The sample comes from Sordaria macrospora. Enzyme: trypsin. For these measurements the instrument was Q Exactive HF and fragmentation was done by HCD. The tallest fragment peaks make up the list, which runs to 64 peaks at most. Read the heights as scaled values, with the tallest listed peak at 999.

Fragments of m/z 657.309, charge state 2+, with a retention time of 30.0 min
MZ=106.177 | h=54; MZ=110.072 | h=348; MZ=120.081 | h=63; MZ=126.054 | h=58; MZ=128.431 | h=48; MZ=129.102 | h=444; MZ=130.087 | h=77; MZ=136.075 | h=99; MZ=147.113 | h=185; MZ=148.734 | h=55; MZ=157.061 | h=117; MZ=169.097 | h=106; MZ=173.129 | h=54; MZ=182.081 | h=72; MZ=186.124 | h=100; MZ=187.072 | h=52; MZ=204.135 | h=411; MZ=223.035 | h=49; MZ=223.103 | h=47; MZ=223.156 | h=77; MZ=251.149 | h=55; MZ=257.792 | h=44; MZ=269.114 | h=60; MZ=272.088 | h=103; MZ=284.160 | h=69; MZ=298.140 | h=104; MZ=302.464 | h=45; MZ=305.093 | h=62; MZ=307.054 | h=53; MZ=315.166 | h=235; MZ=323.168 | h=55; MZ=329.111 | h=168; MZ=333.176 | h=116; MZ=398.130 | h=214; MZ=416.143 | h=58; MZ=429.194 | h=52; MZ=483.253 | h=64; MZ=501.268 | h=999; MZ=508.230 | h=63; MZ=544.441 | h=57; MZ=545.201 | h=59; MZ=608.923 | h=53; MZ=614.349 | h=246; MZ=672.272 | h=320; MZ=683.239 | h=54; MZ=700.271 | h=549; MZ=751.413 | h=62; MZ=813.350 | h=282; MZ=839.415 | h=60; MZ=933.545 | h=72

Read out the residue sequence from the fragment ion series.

With m/z 657.309 and charge 2+, the precursor has a neutral mass of 1312.603 Da.

y ions, from the C-terminus, starting at water plus a proton (19.018):
y1 147.113: +128.095 = K
y2 204.135: +57.022 = G
y3 333.176: +129.041 = E
y5 501.268: +168.092 = a gap that could be A + P
y6 614.349: +113.081 = L/I
y7 751.413: +137.064 = H
Remaining mass between the last y ion and MH+: 562.20 = an unread stretch

b ladder as read from the N-terminus, with a proton (1.007) as the base:
b1 157.061: +156.054 = Q with the terminal +27.99
b2 272.088: +115.027 = D
b3 329.111: +57.023 = G
b4 416.143: +87.032 = S
b6 700.271: +284.128 = a gap that could be F + H
b7 813.350: +113.079 = L/I

The complement of y 751.413 lies 147.06 from b 416.143: F

Sequence with mass gaps: [Formyl]-QDGSFHL[168.092 Da]EGK. I and L are not distinguished.

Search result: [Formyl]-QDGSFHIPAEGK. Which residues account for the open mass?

PA weighs 168.090, for the gap of 168.092.
Peptide mass: 1312.605 Da (calculated).

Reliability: strong
Identified fragments: 110.072 is imm(H) | 120.081 is imm(F) | 129.102 is y1-H2O | 130.087 is y1-NH3 | 147.113 is y1 | 157.061 is b1 | 169.097 is internal PA | 186.124 is y2-H2O | 187.072 is internal EG | 204.135 is y2 | 223.156 is internal HI-CO | 251.149 is internal HI | 272.088 is b2 | 298.140 is internal PAE | 315.166 is y3-H2O | 329.111 is b3 | 333.176 is y3 | 398.130 is b4-H2O | 416.143 is b4 | 483.253 is y5-H2O | 501.268 is y5 | 545.201 is b5-H2O | 614.349 is y6 | 672.272 is a6 | 683.239 is b6-NH3 | 700.271 is b6 | 751.413 is y7 | 813.350 is b7